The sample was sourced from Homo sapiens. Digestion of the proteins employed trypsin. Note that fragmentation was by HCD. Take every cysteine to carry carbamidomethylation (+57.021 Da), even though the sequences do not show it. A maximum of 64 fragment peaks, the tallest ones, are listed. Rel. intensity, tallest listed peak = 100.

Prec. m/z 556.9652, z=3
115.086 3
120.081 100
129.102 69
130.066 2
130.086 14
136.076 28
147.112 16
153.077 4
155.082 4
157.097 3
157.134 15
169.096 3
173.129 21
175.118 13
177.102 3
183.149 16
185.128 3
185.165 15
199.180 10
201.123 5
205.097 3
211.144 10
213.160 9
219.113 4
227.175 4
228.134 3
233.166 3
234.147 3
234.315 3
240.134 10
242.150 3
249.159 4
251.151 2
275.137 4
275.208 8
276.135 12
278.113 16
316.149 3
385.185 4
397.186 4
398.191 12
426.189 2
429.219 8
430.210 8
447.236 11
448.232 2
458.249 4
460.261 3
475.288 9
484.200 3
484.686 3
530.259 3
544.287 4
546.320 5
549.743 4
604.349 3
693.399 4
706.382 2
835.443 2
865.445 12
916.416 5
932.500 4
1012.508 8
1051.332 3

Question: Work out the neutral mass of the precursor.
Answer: The expression (m/z − 1.00728) × 3 evaluates to 1667.874 Da.

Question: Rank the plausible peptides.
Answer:
#1 (carb)-KFQPLFGDFAAEKK	0.99

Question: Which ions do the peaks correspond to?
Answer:
mz,ion
120.081,Imm-F
129.102,y1-H2O
130.086,y1-NH3
147.112,y1
275.208,y2
429.219,b3-H2O
430.210,b3-NH3
447.236,b3
475.288,y4
530.259,internal PLFGD
544.287,b4
546.320,y5
693.399,y6
865.445,y8
1012.508,y9

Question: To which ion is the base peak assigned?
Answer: The peak at m/z 120.081 is the ion Imm-F, which here means the immonium ion of phenylalanine.